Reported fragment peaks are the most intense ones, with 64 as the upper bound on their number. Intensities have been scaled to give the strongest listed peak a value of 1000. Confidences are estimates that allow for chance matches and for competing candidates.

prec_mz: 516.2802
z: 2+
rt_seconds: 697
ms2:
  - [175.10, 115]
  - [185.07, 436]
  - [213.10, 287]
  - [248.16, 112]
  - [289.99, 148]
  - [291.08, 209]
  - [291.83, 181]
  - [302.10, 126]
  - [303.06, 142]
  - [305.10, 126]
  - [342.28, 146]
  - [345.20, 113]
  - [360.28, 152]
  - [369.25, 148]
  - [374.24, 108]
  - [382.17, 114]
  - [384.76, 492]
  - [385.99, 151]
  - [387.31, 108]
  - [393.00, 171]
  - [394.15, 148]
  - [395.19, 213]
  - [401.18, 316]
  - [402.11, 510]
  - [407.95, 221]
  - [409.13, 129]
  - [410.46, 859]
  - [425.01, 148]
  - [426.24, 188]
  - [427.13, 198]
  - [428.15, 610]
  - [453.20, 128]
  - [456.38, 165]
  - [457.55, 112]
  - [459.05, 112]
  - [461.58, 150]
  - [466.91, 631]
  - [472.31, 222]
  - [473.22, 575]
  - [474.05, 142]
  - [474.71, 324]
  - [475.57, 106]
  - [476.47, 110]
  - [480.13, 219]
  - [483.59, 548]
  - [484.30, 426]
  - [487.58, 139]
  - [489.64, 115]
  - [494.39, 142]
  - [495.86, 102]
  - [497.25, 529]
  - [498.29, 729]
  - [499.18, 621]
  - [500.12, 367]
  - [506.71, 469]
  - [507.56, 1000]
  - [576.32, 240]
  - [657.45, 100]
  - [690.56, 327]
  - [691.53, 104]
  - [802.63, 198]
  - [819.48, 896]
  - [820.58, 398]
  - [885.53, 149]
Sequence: VIENSEGKR
Probability: 99%
Modified residues: none | Molecular formula: C42H74N14O16 | Share of listed intensity explained: 35% | From protein: Chaperone protein DnaK (dnaK, A0A1E7YMD0)
Explained peaks: y1 = 175.10 | y2 = 303.06 | y3 = 360.28 | y5 = 576.32 | y6 = 690.56 | y7 = 819.48 | y7 2+ = 410.46 | y8 2+ = 466.91 | b2 = 213.10 | b3 = 342.28 | b4 = 456.38 | y4-NH3 = 472.31 | a2 = 185.07 | p-H2O 2+ = 507.56 | y6 isotope = 691.53 | y7 isotope = 820.58

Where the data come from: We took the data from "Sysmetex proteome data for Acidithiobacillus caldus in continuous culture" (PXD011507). The biological source of the sample is Acidithiobacillus caldus. Experimental condition: strain: DSM 8584; genome: GCF_000175575.2; setting: axenic continuous culture, 38 °C; medium: Mackintosh basal salt medium with 5 mM potassium tetrathionate, pH 2.0. The digesting enzyme was trypsin. For these measurements the instrument was LTQ Orbitrap Elite and fragmentation was done by CID. Expect fragment mass errors of up to 0.5 m/z.